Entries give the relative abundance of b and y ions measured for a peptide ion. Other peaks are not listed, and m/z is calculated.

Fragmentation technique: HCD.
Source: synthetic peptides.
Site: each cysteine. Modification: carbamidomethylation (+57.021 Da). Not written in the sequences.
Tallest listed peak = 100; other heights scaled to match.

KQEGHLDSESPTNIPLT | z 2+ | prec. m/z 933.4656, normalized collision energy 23
233.1496, 2 "y2+"
330.2024, 95 "y3+"
386.2034, 1 "b3+"
443.2864, 5 "y4+"
580.2838, 2 "b5+"
655.3046, 2 "b12++"
693.3679, 3 "b6+"
712.3260, 34 "b13++"
755.4298, 6 "y7+"
768.8681, 100 "b14++"
808.3948, 7 "b7+"
817.3945, 16 "b15++"
842.4618, 4 "y8+"
873.9365, 33 "b16++"
1024.4694, 5 "b9+"
1058.5364, 1 "y10+"
1111.5015, 8 "b10+"
1309.6019, 1 "b12+"
1423.6448, 3 "b13+"
1536.7289, 18 "b14+"

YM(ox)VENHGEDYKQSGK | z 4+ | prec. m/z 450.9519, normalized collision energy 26
147.1128, 3 "y1+"
183.1115, 1 "y5+++"
204.1343, 3 "y2+"
210.1161, 1 "y4++"
274.1635, 3 "y5++"
291.1663, 8 "y3+"
311.1060, 17 "b2+"
355.6952, 100 "y6++"
383.5159, 3 "y10+++"
395.6631, 2 "b6++"
410.1744, 5 "b3+"
413.2087, 3 "y7++"
419.2249, 16 "y4+"
421.5302, 6 "y11+++"
424.1738, 1 "b7++"
464.5444, 4 "y12+++"
477.7300, 1 "y8++"
488.6951, 2 "b8++"
497.5672, 44 "y13+++"
506.2407, 13 "y9++"
539.2170, 2 "b4+"
546.2086, 28 "b9++"
546.5790, 21 "y14+++"
547.3198, 6 "y5+"
552.2316, 1 "b14+++"
574.7702, 5 "y10++"
631.7916, 9 "y11++"
653.2599, 1 "b5+"
696.3129, 12 "y12++"
710.3832, 1 "y6+"
745.8472, 2 "y13++"
825.4101, 1 "y7+"
847.3403, 1 "b7+"
1011.4742, 1 "y9+"
1091.4098, 2 "b9+"
1254.4731, 1 "b10+"

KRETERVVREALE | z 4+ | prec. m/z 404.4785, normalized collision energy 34
148.0604, 58 "y1+"
207.6266, 1 "b3++"
258.1505, 1 "b4++"
261.1445, 2 "y2+"
285.2033, 1 "b2+"
322.6718, 1 "b5++"
385.5633, 7 "b9+++"
400.7223, 4 "b6++"
401.2227, 1 "y10+++"
408.2347, 2 "y7++"
414.2459, 7 "b3+"
428.5775, 69 "b10+++"
452.2565, 100 "b11+++"
486.2853, 1 "y8++"
489.9512, 29 "b12+++"
496.2706, 4 "y12+++"
499.7907, 1 "b8++"
550.8066, 1 "y9++"
577.8412, 1 "b9++"
601.3304, 1 "y10++"
617.3253, 1 "y5+"
642.3625, 1 "b10++"
644.3362, 1 "b5+"
665.8517, 1 "y11++"
677.8811, 4 "b11++"

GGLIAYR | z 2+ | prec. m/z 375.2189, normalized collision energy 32
115.0502, 4 "b2+"
175.1190, 49 "y1+"
228.1343, 19 "b3+"
261.6554, 1 "y4++"
338.1823, 19 "y2+"
341.2183, 1 "b4+"
409.2194, 100 "y3+"
522.3035, 83 "y4+"
635.3875, 6 "y5+"

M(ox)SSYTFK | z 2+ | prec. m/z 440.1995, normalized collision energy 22
147.1128, 42 "y1+"
235.0747, 47 "b2+"
279.6497, 6 "y4++"
294.1812, 56 "y2+"
322.1067, 4 "b3+"
323.1658, 2 "y5++"
395.2289, 60 "y3+"
485.1701, 3 "b4+"
558.2922, 53 "y4+"
586.2177, 3 "b5+"
645.3243, 100 "y5+"
732.3563, 77 "y6+"

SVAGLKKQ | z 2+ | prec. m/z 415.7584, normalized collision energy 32
147.0764, 87 "y1+"
187.1077, 63 "b2+"
258.1448, 10 "b3+"
275.1714, 30 "y2+"
287.1896, 4 "y5++"
322.7081, 34 "y6++"
372.2423, 6 "y7++"
403.2664, 17 "y3+"
516.3504, 10 "y4+"
573.3719, 27 "y5+"
644.4090, 100 "y6+"

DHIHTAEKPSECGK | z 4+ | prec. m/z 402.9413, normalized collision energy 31
147.1128, 16 "y1+"
204.1343, 16 "y2+"
252.1217, 33 "b4++"
253.0931, 70 "b2+"
302.6455, 19 "b5++"
339.1498, 31 "y6++"
364.1649, 44 "y3+"
366.1772, 33 "b3+"
403.1973, 73 "y7++"
415.1960, 14 "y11+++"
467.7186, 13 "y8++"
488.2175, 16 "b13+++"
493.2075, 16 "y4+"
503.2361, 59 "b4+"
503.2371, 59 "y9++"
553.7610, 27 "y10++"
580.2396, 47 "y5+"
677.2923, 100 "y6+"
804.3635, 11 "b7+"

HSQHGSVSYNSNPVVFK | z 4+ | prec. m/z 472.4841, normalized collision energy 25
147.1128, 8 "y1+"
197.1284, 7 "y3++"
225.0982, 2 "b2+"
245.6115, 3 "b4++"
274.1222, 2 "b5++"
294.1812, 16 "y2+"
295.1891, 40 "y5++"
317.6382, 5 "b6++"
352.2105, 2 "y6++"
366.4968, 2 "b10+++"
367.1725, 12 "b7++"
393.2496, 17 "y3+"
395.5075, 4 "b11+++"
395.7265, 1 "y7++"
410.6884, 45 "b8++"
433.5218, 1 "b12+++"
490.2157, 3 "b4+"
492.2201, 21 "b9++"
492.3181, 12 "y4+"
547.2372, 1 "b5+"
549.2416, 56 "b10++"
589.3708, 100 "y5+"
592.7576, 25 "b11++"
634.2692, 2 "b6+"
649.7791, 9 "b12++"
703.4138, 11 "y6+"
733.3376, 5 "b7+"
790.4457, 8 "y7+"
820.3696, 6 "b8+"
904.4887, 1 "y8+"
983.4330, 3 "b9+"

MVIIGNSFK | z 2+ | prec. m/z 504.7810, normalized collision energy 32
147.1128, 4 "y1+"
231.1162, 100 "b2+"
294.1812, 8 "y2+"
333.1845, 1 "y6++"
344.2002, 20 "b3+"
381.2133, 10 "y3+"
389.7265, 4 "y7++"
439.2607, 1 "y8++"
457.2843, 1 "b4+"
495.2562, 6 "y4+"
552.2776, 69 "y5+"
665.3617, 66 "y6+"
778.4457, 100 "y7+"
877.5142, 14 "y8+"

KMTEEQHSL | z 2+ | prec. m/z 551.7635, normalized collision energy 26
110.0706, 13 "imm H"
132.1019, 2 "y1+"
219.1339, 25 "y2+"
260.1427, 17 "b2+"
356.1928, 23 "y3+"
361.1904, 5 "b3+"
422.1958, 2 "y7++"
442.7002, 62 "b7++"
484.2514, 11 "y4+"
486.2162, 100 "b8++"
487.7160, 3 "y8++"
490.2330, 6 "b4+"
613.2940, 12 "y5+"
619.2756, 10 "b5+"
742.3366, 14 "y6+"
747.3342, 27 "b6+"
843.3843, 85 "y7+"
884.3931, 30 "b7+"
974.4247, 70 "y8+"

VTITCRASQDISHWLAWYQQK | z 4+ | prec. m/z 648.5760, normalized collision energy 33
138.0893, 9 "y2++"
147.1128, 54 "y1+"
201.1234, 100 "b2+"
275.1714, 24 "y2+"
403.2299, 16 "y3+"
566.2933, 32 "y4+"
630.3196, 29 "y9++"
726.3497, 14 "y17+++"
730.3777, 11 "y11++"
731.3868, 57 "b6+"
752.3726, 49 "y5+"
760.0322, 49 "y18+++"
797.7269, 56 "y19+++"
802.4240, 12 "b7+"
823.4097, 68 "y6+"
831.4095, 66 "y20+++"
895.4365, 12 "y14++"
936.4938, 68 "y7+"
1122.5731, 54 "y8+"
1132.5415, 27 "b10+"

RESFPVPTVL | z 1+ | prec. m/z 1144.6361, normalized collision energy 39
231.1703, 37 "y2+"
286.1510, 43 "b2+"
373.1830, 47 "b3+"
429.2708, 100 "y4+"
520.2514, 38 "b4+"
617.3042, 21 "b5+"
625.3920, 14 "y6+"
716.3726, 34 "b6+"
914.4730, 17 "b8+"
1013.5414, 27 "b9+"

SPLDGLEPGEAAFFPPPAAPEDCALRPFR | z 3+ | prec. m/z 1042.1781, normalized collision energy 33
175.1190, 14 "y1+"
185.0921, 35 "b2+"
298.1761, 20 "b3+"
413.2031, 34 "b4+"
419.2401, 21 "y3+"
460.2502, 16 "y7++"
470.2245, 24 "b5+"
517.7637, 2 "y8++"
575.3412, 2 "y4+"
583.3086, 26 "b6+"
630.8113, 15 "y10++"
666.3299, 9 "y11++"
701.8484, 2 "y12++"
712.3512, 37 "b7+"
750.3748, 14 "y13++"
798.9012, 27 "y14++"
847.4276, 100 "y15++"
919.4930, 37 "y7+"
920.9618, 17 "y16++"
994.4960, 9 "y17++"
1030.0145, 8 "y18++"
1034.5200, 6 "y8+"
1065.5331, 15 "y19++"
1137.5422, 4 "b12+"
1158.5652, 4 "y21++"
1207.0916, 82 "y22++"
1260.6154, 5 "y10+"
1271.6128, 12 "y23++"
1284.6107, 3 "b13+"
1331.6525, 3 "y11+"
1356.6655, 5 "y25++"
1414.1791, 4 "y26++"
1431.6791, 2 "b14+"
1499.7423, 3 "y13+"
1596.7952, 5 "y14+"
1693.8479, 8 "y15+"